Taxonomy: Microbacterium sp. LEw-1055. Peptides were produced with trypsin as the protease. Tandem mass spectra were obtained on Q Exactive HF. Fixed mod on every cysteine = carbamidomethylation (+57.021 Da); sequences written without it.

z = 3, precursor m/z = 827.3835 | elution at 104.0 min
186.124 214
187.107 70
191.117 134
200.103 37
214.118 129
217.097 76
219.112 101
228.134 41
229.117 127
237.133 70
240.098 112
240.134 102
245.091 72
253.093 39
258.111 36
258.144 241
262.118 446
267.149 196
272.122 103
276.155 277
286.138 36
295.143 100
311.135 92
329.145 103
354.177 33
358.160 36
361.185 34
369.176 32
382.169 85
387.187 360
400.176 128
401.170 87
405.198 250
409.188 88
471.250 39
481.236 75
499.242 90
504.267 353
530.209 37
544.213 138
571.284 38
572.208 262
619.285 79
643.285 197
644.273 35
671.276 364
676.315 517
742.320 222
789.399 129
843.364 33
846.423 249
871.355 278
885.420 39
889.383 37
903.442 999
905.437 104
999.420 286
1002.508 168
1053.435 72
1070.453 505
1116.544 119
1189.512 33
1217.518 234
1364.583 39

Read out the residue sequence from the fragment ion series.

The precursor has m/z 827.3835 and charge 3+, which gives a neutral mass of 2479.129 Da.

y ions, from the C-terminus, starting at water plus a proton (19.018):
y2 276.155: +257.137 = possibly E + K, or R + T
y3 405.198: +129.043 = E
y4 504.267: +99.069 = V
y5 619.285: +115.018 = D
y6 676.315: +57.030 = G
y7 789.399: +113.084 = L/I
y8 846.423: +57.024 = G
y9 903.442: +57.019 = G
y10 1002.508: +99.066 = V
y11 1116.544: +114.036 = N
Delta (MH+ - last y): 1363.59 = a stretch of undetermined residues

b series, read from the N-terminus, beginning at a proton (1.007):
b 572.208: +571.201 = a stretch of undetermined residues
b 671.276: +99.068 = V
b 742.320: +71.044 = A
b 871.355: +129.035 = E
b 999.420: +128.065 = Q
b 1070.453: +71.033 = A
b 1217.518: +147.065 = F
b 1364.583: +147.065 = F

Reading, N- to C-terminus: <gap 571.201>VAEQAFFNVGGLGDVE<gap 257.137> (unresolved stretches are given as masses). Read L as L or I.

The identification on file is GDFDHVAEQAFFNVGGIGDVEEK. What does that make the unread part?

GDFDH accounts for the 571.201 gap (calc. 571.203).
EK accounts for the 257.137 gap (calc. 257.138).
Calculated mass 2479.129 Da; observed 2479.129 Da.

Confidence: 99%
Peak assignments: 186.124 internal NV-CO, 191.117 internal AF-CO, 200.103 internal QA, 214.118 internal NV, 219.112 internal AF, 228.134 internal GGI, 229.117 internal VE, 237.133 internal HV, 253.093 internal DH, 258.144 y2-H2O, 262.118 internal FN, 267.149 internal FF-CO, 272.122 internal GDV, 276.155 y2, 286.138 internal IGD, 295.143 internal FF, 311.135 internal AEQ-H2O, 329.145 internal AEQ, 358.160 internal VEE, 361.185 internal FNV, 387.187 y3-H2O, 405.198 y3, 409.188 internal FFN, 504.267 y4, 544.213 a5, 572.208 b5, 619.285 y5, 643.285 a6, 671.276 b6, 676.315 y6, 742.320 b7, 789.399 y7, 843.364 a8, 846.423 y8, 871.355 b8, 885.420 y9-H2O, 903.442 y9, 905.437 y17²⁺, 999.420 b9, 1002.508 y10, 1053.435 b10-NH3, 1070.453 b10, 1116.544 y11, 1217.518 b11, 1364.583 b12